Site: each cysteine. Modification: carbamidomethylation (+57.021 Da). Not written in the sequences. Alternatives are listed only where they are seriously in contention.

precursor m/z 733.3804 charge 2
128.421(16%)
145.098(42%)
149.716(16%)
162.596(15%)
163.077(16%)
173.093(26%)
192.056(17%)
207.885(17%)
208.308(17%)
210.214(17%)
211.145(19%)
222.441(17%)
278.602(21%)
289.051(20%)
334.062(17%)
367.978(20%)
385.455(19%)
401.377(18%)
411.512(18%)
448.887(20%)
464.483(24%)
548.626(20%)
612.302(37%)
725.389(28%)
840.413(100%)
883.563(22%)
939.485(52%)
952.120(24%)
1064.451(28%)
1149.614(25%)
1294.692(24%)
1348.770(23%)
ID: TASGPLVDISNTYK 90%
Modified residues: none
Error: +0.2 ppm
Intensity explained: 39%
Bonds covered: 6 of 13
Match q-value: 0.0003
Species: Plasmodium berghei
What each peak is: {"612.302": "y5", "725.389": "y6", "840.413": "y7", "939.485": "y8", "1149.614": "y10", "173.093": "b2", "145.098": "a2"}

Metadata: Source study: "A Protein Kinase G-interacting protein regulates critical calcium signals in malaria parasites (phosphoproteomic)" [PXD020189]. Sample source (organism): Plasmodium berghei ANKA. Conditions of this sample: strain: ANKA. The digest was prepared with trypsin. Note that the instrument was Orbitrap Fusion Lumos.